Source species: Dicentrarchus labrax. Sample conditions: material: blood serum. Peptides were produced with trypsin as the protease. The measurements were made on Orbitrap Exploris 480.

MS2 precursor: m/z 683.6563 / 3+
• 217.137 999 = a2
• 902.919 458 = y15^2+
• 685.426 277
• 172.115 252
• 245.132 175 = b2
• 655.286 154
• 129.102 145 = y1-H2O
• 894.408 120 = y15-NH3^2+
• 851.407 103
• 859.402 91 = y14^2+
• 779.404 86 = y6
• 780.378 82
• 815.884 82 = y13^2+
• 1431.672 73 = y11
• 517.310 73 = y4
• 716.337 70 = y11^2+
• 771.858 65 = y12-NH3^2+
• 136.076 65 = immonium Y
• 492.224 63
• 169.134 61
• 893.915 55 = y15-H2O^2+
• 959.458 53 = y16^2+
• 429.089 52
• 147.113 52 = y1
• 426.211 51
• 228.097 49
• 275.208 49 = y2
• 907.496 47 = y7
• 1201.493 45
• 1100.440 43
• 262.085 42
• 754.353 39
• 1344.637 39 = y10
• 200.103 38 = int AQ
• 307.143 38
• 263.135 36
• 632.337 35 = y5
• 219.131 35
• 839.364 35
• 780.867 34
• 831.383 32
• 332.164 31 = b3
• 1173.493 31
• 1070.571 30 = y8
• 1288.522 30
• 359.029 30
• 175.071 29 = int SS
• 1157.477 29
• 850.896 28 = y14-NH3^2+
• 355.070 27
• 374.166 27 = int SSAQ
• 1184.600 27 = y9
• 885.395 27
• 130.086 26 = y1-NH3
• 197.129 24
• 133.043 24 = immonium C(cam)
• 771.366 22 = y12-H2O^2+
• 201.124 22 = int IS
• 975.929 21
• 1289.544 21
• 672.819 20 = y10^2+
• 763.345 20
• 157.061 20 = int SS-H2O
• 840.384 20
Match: MISSAQSC[+57.0215]NYKFDNQKK (99%)
Matched intensity: 64%
Species: Dicentrarchus labrax
Measured neutral mass: 2047.947 Da